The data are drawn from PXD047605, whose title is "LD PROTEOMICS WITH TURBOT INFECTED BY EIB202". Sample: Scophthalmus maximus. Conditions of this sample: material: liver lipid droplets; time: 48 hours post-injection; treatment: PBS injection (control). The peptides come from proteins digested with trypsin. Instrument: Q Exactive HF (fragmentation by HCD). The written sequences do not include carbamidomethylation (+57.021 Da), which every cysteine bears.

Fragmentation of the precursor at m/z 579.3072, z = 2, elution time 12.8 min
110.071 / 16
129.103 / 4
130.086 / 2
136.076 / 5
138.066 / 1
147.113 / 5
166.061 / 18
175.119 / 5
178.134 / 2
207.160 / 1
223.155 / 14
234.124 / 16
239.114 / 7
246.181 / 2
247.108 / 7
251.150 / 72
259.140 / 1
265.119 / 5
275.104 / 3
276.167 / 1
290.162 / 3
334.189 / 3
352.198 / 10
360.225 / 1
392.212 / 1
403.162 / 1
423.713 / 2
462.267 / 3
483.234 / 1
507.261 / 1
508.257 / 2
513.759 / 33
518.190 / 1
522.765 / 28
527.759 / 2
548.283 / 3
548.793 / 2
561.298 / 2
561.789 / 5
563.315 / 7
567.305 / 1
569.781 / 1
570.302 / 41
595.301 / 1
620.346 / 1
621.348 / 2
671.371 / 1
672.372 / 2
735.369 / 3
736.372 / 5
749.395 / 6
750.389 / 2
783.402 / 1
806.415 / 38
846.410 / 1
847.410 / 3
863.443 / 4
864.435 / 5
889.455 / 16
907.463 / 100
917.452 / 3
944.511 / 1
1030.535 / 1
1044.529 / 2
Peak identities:
  110.071 H immonium
  175.119 y1
  223.155 a2
  239.114 int(HT)
  251.150 b2
  259.140 y2-NH3
  276.167 y2
  334.189 b3-H2O
  352.198 b3
  462.267 y4
  513.759 y9-H2O(2+)
  522.765 y9(2+)
  563.315 y5
  567.305 a5
  570.302 parent-H2O(2+)
  595.301 b5
  749.395 y6
  806.415 y7
  864.435 b8-H2O
  889.455 y8-H2O
  907.463 y8
  1044.529 y9
Putative peptide: LHTGWTSVTR (99%)
Elemental formula: C51H80N16O15 | Precursor error: +0.8 ppm | Backbone bonds with an ion: 8 of 9 | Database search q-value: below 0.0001
Likely also present: EYQDLM(+15.99)NVK (2+), giving y1 147.113, y2 246.181, y3 360.225, y4 507.261, y5 620.346, y6 735.369